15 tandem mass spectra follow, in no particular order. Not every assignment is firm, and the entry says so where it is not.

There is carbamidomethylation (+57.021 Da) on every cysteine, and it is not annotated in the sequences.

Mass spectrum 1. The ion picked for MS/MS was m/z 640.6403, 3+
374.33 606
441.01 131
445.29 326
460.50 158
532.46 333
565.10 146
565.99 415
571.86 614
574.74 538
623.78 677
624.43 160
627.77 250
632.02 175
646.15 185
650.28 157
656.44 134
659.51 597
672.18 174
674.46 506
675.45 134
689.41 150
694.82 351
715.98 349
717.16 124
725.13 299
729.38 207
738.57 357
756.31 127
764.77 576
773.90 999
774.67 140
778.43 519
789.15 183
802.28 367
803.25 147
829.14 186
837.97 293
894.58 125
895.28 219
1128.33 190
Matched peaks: 374.33 is y4 | 445.29 is y5 | 532.46 is y6 | 674.46 is y8 | 571.86 is y14++ | 650.28 is b6 | 778.43 is b7 | 623.78 is b13++ | 659.51 is b14++ | 694.82 is b15++ | 738.57 is b16++ | 773.90 is b17++ | 802.28 is b18++ | 837.97 is b19++ | 656.44 is y8-H2O | 646.15 is b15-H3PO4++ | 689.41 is b16-H3PO4++ | 729.38 is b16-H2O++ | 725.13 is b17-H3PO4++ | 789.15 is b19-H3PO4++ | 829.14 is b19-H2O++ | 574.74 is b12++ or b13-H3PO4++ | 675.45 is y8 isotope
Top hit: RTGS[Phospho]PAQPAGGSVAASAGAAR
Posterior probability: 0.90
Other contenders: RT[Phospho]GSPAQPAGGSVAASAGAAR (confidence 0.10)
The fragments leave the site open.
Calculated mass: 1918.9011 Da

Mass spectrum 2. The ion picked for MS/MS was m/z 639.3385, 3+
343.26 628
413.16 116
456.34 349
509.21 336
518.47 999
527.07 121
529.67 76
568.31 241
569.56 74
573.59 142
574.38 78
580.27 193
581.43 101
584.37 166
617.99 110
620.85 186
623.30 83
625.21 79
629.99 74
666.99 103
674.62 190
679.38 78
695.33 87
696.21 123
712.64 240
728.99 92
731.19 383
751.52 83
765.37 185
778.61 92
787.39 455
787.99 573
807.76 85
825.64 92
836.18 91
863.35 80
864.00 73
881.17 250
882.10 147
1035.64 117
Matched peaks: 343.26 is y3 | 456.34 is y4 | 584.37 is y5 | 712.64 is y6 | 825.64 is y7 | 1035.64 is y9 | 518.47 is y9++ | 625.21 is b6 | 666.99 is b13++ | 731.19 is b14++ | 787.39 is b15++ | 836.18 is b16++ | 863.35 is b9-H2O | 617.99 is b13-H3PO4++ | 778.61 is b15-H2O++ | 696.21 is y13++ or b7
Top hit: TSLS[Phospho]GVAGQPLLQQLPAR
Posterior probability: 0.45
Other contenders: TS[Phospho]LSGVAGQPLLQQLPAR (confidence 0.40); T[Phospho]SLSGVAGQPLLQQLPAR (confidence 0.10)
The fragments leave the site open.

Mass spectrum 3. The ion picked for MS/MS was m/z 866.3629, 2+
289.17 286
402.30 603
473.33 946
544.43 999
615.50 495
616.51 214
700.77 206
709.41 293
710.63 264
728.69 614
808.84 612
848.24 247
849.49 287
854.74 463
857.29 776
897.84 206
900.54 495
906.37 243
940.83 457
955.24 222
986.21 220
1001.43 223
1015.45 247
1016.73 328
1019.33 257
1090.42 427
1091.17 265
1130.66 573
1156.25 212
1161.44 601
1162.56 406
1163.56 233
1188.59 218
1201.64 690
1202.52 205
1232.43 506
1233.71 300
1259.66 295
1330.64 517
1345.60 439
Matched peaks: 289.17 is y2 | 473.33 is y4 | 544.43 is y5 | 615.50 is y6 | 728.69 is y7 | 900.54 is y9 | 1015.45 is y10 | 1130.66 is y11 | 1201.64 is y12 | 1330.64 is y13 | 709.41 is y14++ | 1188.59 is b11 | 1259.66 is b12 | 906.37 is b9-H3PO4 | 986.21 is b9-H2O | 1019.33 is b10-H3PO4 | 1090.42 is b11-H3PO4 | 1161.44 is b12-H3PO4 | 1345.60 is b14-H3PO4 | 402.30 is y3 or b3 | 857.29 is precursor-H2O++ | 616.51 is y6 isotope | 1162.56 is b12-H3PO4 isotope | 1202.52 is y12 isotope
Top hit: S[Phospho]FSEADDGDLAAALNR
Posterior probability: 0.90
Other contenders: SFS[Phospho]EADDGDLAAALNR (confidence 0.05)
The fragments leave the site open.
Calculated mass: 1730.7149 Da

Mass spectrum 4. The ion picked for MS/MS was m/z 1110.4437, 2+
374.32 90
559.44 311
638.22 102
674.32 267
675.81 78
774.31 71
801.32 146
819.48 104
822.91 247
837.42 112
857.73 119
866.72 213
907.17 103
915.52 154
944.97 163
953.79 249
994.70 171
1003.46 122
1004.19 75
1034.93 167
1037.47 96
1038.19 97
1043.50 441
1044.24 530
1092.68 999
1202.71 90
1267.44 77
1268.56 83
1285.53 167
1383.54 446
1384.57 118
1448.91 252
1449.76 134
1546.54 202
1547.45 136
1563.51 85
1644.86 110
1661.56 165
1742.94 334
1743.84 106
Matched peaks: 374.32 is y3 | 559.44 is y5 | 1383.54 is y11 | 1742.94 is y14 | 915.52 is y15++ | 837.42 is b8 | 1661.56 is b14 | 1003.46 is y9-H3PO4 | 1285.53 is y11-H3PO4 | 1644.86 is y14-H3PO4 | 822.91 is y14-H3PO4++ | 819.48 is b8-H2O | 1563.51 is b14-H3PO4 | 674.32 is b7 or y6 | 1546.54 is b13 or y12 | 1384.57 is y11 isotope | 1743.84 is y14 isotope
Top hit: SESSSPVYTT[Phospho]M[Oxidation]S[Phospho]LDGQNLK
Posterior probability: 0.45
Other contenders: SESSSPVYT[Phospho]TM[Oxidation]S[Phospho]LDGQNLK (confidence 0.35); SESSSPVYT[Phospho]T[Phospho]M[Oxidation]SLDGQNLK (confidence 0.15)
The fragments leave the site open.

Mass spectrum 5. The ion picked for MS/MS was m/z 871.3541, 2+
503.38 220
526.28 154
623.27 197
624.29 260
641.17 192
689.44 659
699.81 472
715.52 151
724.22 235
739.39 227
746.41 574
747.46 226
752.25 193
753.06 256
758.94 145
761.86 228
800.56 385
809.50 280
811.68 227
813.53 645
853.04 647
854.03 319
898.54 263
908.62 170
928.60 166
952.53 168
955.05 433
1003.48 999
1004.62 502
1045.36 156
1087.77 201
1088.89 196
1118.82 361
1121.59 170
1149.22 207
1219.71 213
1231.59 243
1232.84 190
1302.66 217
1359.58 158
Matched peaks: 503.38 is y7 | 689.44 is y9 | 746.41 is y10 | 1003.48 is y13 | 1231.59 is y15 | 1302.66 is y16 | 1359.58 is y17 | 624.29 is b7 | 739.39 is b8 | 526.28 is b7-H3PO4 | 898.54 is b11-H3PO4 | 747.46 is y10 isotope | 1004.62 is y13 isotope
Top hit: S[Phospho]AGSGALDGEAGGEAGGGGGK
Posterior probability: 0.95
Other contenders: SAGS[Phospho]GALDGEAGGEAGGGGGK (confidence 0.05)
The fragments leave the site open.
Calculated mass: 1740.6952 Da

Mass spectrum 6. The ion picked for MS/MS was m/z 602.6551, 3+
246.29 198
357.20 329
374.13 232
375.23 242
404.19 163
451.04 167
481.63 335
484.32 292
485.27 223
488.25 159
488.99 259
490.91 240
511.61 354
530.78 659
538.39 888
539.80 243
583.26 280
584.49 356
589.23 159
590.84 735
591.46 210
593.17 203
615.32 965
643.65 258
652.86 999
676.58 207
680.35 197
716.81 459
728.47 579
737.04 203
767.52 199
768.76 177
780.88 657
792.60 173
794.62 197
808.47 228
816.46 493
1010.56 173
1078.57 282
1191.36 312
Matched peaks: 246.29 is y2 | 374.13 is y3 | 615.32 is y5 | 728.47 is y6 | 451.04 is y8++ | 676.58 is y12++ | 1078.57 is b10 | 539.80 is b10++ | 1191.36 is b11 | 652.86 is b12++ | 716.81 is b13++ | 780.88 is b14++ | 816.46 is b15++ | 484.32 is y4-H2O | 1010.56 is y9-H2O | 794.62 is y14-H2O++ | 680.35 is b7-H3PO4 | 808.47 is b8-H3PO4 | 490.91 is b10-H3PO4++ | 530.78 is b10-H2O++ | 767.52 is b15-H3PO4++ | 357.20 is b4-H3PO4 or y3-NH3
Top hit: SLSS[Phospho]PLLQTALLQQAR
Posterior probability: 0.60
Other contenders: S[Phospho]LSSPLLQTALLQQAR (confidence 0.15); SLS[Phospho]SPLLQTALLQQAR (confidence 0.15)
The fragments leave the site open.

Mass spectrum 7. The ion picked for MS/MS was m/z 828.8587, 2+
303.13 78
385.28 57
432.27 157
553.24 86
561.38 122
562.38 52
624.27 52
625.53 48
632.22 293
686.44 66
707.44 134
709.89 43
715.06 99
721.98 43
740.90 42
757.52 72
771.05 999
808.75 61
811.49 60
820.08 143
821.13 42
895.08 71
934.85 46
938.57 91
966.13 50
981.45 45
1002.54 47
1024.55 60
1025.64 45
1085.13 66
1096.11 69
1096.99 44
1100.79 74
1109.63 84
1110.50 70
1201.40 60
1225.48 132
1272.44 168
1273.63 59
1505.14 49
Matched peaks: 303.13 is y2 | 432.27 is y3 | 561.38 is y4 | 632.22 is y5 | 1201.40 is y10 | 1272.44 is y11 | 686.44 is y12++ | 721.98 is y13++ | 385.28 is b4 | 1225.48 is b12 | 1002.54 is y9-H3PO4 | 820.08 is precursor-H2O++ | 562.38 is y4 isotope
Top hit: VDAVATSVS[Phospho]DAEEQR
Posterior probability: 0.50
Other contenders: VDAVATS[Phospho]VSDAEEQR (confidence 0.45)
The fragments leave the site open.

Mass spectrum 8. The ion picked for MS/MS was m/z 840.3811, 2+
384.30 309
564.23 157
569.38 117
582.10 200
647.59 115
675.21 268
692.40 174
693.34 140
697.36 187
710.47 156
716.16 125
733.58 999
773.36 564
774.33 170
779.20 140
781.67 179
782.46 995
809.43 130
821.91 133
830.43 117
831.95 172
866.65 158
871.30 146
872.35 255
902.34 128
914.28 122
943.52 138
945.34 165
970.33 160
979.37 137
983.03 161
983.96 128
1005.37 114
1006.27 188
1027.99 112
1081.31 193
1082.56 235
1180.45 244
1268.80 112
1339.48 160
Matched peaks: 871.30 is y7 | 970.33 is y8 | 1339.48 is y12 | 710.47 is b8 | 809.43 is b9 | 866.65 is b10 | 1180.45 is b12 | 716.16 is y6-H3PO4 | 773.36 is y7-H3PO4 | 872.35 is y8-H3PO4 | 1081.31 is y9-NH3 | 564.23 is b7-H2O | 692.40 is b8-H2O | 1082.56 is b12-H3PO4 | 384.30 is a5 | 774.33 is y7-H3PO4 isotope
Top hit: LGGLAGLQVGS[Phospho]FSS[Phospho]AR
Posterior probability: 0.45
Other contenders: LGGLAGLQVGS[Phospho]FS[Phospho]SAR (confidence 0.30); LGGLAGLQVGSFS[Phospho]S[Phospho]AR (confidence 0.20)
The fragments leave the site open.

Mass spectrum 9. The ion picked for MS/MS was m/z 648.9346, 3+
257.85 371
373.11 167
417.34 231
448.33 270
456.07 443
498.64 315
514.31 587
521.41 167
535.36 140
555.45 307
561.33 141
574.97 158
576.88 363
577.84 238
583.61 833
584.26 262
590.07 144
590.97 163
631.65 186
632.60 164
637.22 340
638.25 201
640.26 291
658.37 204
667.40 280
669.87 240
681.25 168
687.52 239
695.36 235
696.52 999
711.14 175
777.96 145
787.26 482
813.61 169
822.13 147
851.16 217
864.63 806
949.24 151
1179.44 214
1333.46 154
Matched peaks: 417.34 is y4 | 514.31 is y5 | 257.85 is y5++ | 695.36 is y6 | 448.33 is y8++ | 498.64 is y9++ | 555.45 is y10++ | 583.61 is y11++ | 696.52 is y14++ | 787.26 is y15++ | 373.11 is b3 | 949.24 is b9 | 1179.44 is b11 | 574.97 is y11-H2O++ | 687.52 is y14-H2O++ | 777.96 is y15-H2O++ | 813.61 is y16-H2O++ | 456.07 is b4-H3PO4 | 681.25 is b7-H3PO4 | 576.88 is b12-H3PO4++ | 1333.46 is b13-H3PO4 | 667.40 is b13-H3PO4++
Top hit: WDAT[Phospho]PGAGLTEAT[Phospho]PGANR
Posterior probability: 0.98
Calculated mass: 1943.7816 Da

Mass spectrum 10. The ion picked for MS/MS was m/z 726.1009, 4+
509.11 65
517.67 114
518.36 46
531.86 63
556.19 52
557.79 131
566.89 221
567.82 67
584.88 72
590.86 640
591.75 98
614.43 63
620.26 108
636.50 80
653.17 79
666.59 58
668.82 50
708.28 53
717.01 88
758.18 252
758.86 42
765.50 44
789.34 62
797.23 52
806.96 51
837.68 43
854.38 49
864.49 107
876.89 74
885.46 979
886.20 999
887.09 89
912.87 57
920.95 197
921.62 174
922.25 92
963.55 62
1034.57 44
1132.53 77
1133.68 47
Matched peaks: 758.18 is y14++ | 885.46 is y17++ | 590.86 is y17+++ | 920.95 is y18++ | 1132.53 is b11 | 922.25 is b18++ | 620.26 is b7-H3PO4 | 797.23 is b8-H2O | 864.49 is b9-H3PO4 | 1034.57 is b11-H3PO4 | 1133.68 is b11 isotope
Top hit: SAS[Phospho]PPPTPFVAPSAVNQDVVSAFEAAHK
Posterior probability: 0.50
Other contenders: SASPPPT[Phospho]PFVAPSAVNQDVVSAFEAAHK (confidence 0.25); S[Phospho]ASPPPTPFVAPSAVNQDVVSAFEAAHK (confidence 0.15)
The fragments leave the site open.

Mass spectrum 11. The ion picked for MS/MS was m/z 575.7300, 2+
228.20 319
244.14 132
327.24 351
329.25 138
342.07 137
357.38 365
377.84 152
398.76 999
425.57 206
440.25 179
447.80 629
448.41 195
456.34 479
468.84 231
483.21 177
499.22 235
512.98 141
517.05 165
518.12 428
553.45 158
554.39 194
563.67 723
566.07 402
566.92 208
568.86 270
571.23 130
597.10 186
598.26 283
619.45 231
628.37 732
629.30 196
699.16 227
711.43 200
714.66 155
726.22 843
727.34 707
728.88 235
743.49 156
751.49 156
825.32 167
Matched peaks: 342.07 is y2 | 554.39 is y4 | 726.22 is y6 | 825.32 is y7 | 597.10 is b6 | 244.14 is y2-H3PO4 | 357.38 is y3-H3PO4 | 456.34 is y4-H3PO4 | 628.37 is y6-H3PO4 | 447.80 is y8-H3PO4++ | 228.20 is b3-H3PO4 | 327.24 is b4-H3PO4 | 499.22 is b6-H3PO4 | 598.26 is b7-H3PO4 | 711.43 is b8-H3PO4 | 629.30 is y6-H3PO4 isotope
Top hit: TGS[Phospho]VGDVLS[Phospho]R
Posterior probability: 0.80
Other contenders: T[Phospho]GSVGDVLS[Phospho]R (confidence 0.15)
The fragments leave the site open.

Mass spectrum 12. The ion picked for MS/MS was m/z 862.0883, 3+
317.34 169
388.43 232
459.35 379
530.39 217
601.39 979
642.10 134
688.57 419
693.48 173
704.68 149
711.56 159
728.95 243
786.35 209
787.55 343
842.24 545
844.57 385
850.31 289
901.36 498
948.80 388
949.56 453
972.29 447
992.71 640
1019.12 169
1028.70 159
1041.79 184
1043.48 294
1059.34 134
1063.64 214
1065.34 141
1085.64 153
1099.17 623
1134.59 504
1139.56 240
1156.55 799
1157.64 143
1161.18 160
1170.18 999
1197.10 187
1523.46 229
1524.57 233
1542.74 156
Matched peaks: 317.34 is y3 | 388.43 is y4 | 459.35 is y5 | 530.39 is y6 | 601.39 is y7 | 688.57 is y8 | 787.55 is y9 | 844.57 is y10 | 1156.55 is b12 | 948.80 is b22++ | 992.71 is b23++ | 1063.64 is b25++ | 1099.17 is b26++ | 1134.59 is b27++ | 1170.18 is b28++ | 1139.56 is b12-NH3 | 850.31 is b21-H3PO4++ | 1019.12 is b24-H2O++ | 1085.64 is b27-H3PO4++ | 1161.18 is b28-H2O++ | 842.24 is b19++ or y21++ | 901.36 is b9 or y11 | 972.29 is b10 or y12 | 1043.48 is b11 or y13 | 1157.64 is b12 isotope
Top hit: TNS[Phospho]TFAGAAAAIAAATAAAGGVSAAAAAAR
Posterior probability: 0.40
Other contenders: T[Phospho]NSTFAGAAAAIAAATAAAGGVSAAAAAAR (confidence 0.25); TNST[Phospho]FAGAAAAIAAATAAAGGVSAAAAAAR (confidence 0.20); none of these (confidence 0.15)
The fragments leave the site open.

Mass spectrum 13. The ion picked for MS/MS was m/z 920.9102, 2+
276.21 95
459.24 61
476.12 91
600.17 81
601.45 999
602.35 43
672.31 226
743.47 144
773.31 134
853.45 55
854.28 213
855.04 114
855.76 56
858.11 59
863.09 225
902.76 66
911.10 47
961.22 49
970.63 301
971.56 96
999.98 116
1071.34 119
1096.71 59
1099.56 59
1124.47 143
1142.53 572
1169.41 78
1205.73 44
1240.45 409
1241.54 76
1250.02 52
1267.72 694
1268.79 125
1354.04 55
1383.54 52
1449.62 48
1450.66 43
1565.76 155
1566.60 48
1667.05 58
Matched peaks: 276.21 is y2 | 601.45 is y5 | 672.31 is y6 | 743.47 is y7 | 970.63 is y9 | 1099.56 is y10 | 1267.72 is y12 | 1169.41 is b11 | 1240.45 is b12 | 1565.76 is b15 | 476.12 is b5-H3PO4 | 773.31 is b8-H3PO4 | 1071.34 is b11-H3PO4 | 1142.53 is b12-H3PO4 | 854.28 is b8-NH3 or y8-NH3 | 602.35 is y5 isotope | 971.56 is y9 isotope | 1241.54 is b12 isotope | 1268.79 is y12 isotope | 1566.60 is b15 isotope
Top hit: S[Phospho]AM[Oxidation]STPAEVQAAPLDTR
Posterior probability: 0.45
Other contenders: SAM[Oxidation]S[Phospho]TPAEVQAAPLDTR (confidence 0.30); SAM[Oxidation]ST[Phospho]PAEVQAAPLDTR (confidence 0.25)
The fragments leave the site open.

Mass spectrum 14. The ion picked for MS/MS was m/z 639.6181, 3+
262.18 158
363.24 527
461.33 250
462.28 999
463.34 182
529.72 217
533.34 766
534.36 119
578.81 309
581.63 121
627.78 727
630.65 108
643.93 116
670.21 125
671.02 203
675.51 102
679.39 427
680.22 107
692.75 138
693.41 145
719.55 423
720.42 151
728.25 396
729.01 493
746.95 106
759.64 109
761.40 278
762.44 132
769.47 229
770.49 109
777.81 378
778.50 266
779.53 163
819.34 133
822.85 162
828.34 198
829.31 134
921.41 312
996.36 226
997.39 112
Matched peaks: 262.18 is y2 | 363.24 is y3 | 462.28 is y4 | 533.34 is y5 | 761.40 is y7 | 921.41 is y8 | 461.33 is y8++ | 746.95 is y14++ | 996.36 is b9 | 578.81 is b10++ | 692.75 is b12++ | 777.81 is b14++ | 828.34 is b15++ | 529.72 is b10-H3PO4++ | 643.93 is b12-H3PO4++ | 679.39 is b13-H3PO4++ | 719.55 is b13-H2O++ | 729.01 is b14-H3PO4++ | 819.34 is b15-H2O++ | 822.85 is b16-H3PO4++ | 728.25 is b13++ or b7-H3PO4 | 463.34 is y4 isotope | 534.36 is y5 isotope | 762.44 is y7 isotope | 997.39 is b9 isotope
Top hit: KES[Phospho]TANDGLCDLAVTSR
Posterior probability: 0.75
Other contenders: KEST[Phospho]ANDGLCDLAVTSR (confidence 0.25)
The fragments leave the site open.

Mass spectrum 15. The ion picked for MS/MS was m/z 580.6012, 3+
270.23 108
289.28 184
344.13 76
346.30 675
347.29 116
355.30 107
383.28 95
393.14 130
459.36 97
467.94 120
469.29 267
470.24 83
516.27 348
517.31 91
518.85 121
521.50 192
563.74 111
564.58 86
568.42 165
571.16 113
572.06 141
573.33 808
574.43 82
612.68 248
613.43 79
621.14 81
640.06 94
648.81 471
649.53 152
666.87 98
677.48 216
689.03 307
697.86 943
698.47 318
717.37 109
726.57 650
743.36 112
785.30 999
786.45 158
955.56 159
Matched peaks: 289.28 is y3 | 346.30 is y4 | 459.36 is y5 | 516.27 is y6 | 573.33 is y7 | 955.56 is y11 | 785.30 is b7 | 612.68 is b12++ | 697.86 is b14++ | 726.57 is b15++ | 469.29 is y11-H2O++ | 563.74 is b12-H3PO4++ | 648.81 is b14-H3PO4++ | 689.03 is b14-H2O++ | 677.48 is b15-H3PO4++ | 717.37 is b15-H2O++ | 393.14 is b7++ or b8-H3PO4++ | 518.85 is b10-H2O++ or y12-H2O++ | 743.36 is y9 or y17-H3PO4++ | 517.31 is y6 isotope | 574.43 is y7 isotope | 786.45 is b7 isotope
Top hit: RGS[Phospho]M[Oxidation]TGVPDGLGGLGGGR
Posterior probability: 0.55
Other contenders: RGSM[Oxidation]T[Phospho]GVPDGLGGLGGGR (confidence 0.35)
The fragments leave the site open.

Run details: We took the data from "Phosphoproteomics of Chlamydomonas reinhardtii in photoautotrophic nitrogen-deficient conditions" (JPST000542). The study asks which phosphorylation events depend on the kinase TAR1 in Chlamydomonas reinhardtii under photoautotrophic nitrogen-deficient conditions with air containing 5% CO2. Wild type, the tar1-1 mutant and a third line (C1, probably a complemented line) were sampled at 0, 0.5 and 6 h, with four replicates each, for phosphoproteomics. Digested with trypsin. Instrument | LTQ Orbitrap. Fragment masses are of low resolution, good to about 0.5 m/z.